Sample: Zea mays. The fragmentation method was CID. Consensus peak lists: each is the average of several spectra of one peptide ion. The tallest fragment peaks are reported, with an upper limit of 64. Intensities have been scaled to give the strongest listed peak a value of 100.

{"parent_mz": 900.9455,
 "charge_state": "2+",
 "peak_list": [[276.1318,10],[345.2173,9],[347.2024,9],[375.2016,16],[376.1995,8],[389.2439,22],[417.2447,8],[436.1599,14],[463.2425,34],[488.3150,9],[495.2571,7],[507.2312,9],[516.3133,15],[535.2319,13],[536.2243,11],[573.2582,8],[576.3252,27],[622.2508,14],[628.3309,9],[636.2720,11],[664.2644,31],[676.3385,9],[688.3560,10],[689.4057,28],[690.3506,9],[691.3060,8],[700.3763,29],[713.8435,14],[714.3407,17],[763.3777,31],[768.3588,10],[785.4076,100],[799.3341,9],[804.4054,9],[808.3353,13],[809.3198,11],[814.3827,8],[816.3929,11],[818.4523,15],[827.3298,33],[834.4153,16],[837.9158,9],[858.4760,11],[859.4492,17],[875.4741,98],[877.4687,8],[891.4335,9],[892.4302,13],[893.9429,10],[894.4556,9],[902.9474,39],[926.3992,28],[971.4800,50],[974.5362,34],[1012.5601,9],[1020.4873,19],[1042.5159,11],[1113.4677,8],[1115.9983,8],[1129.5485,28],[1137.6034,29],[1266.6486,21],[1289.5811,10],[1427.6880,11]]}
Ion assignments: 463.2425 is y4+, 576.3252 is y5+ +L, 689.4057 is y6+ +L, 818.4523 is y7+ +E, 875.4741 is y8+ +G, 974.5362 is y9+ +V, 1137.6034 is y10+ +Y, 1266.6486 is y11+ +E, 713.8435 is y12++ +C[+57.0215], 763.3777 is y13++ +V, 276.1318 is b3+ +GAF, 375.2016 is b4+ +V, 535.2319 is b5+ +C[+57.0215], 664.2644 is b6+ +E, 827.3298 is b7+ +Y, 926.3992 is b8+ +V, 809.3198 is b7-H2O+, 347.2024 is a4+, 507.2312 is a5+, 636.2720 is a6+, 799.3341 is a7+, 892.4302 is precursor-NH3++, 376.1995 is b4+ M+1, 714.3407 is y12++ M+1
Shortlist:
* GAFVC[+57.0215]EYVGELLTNTK, firm
Formula: C80H125N19O26S
Calculated mass: 1799.8764 Da
Intensity explained: 47%
Bond coverage: 10 of 15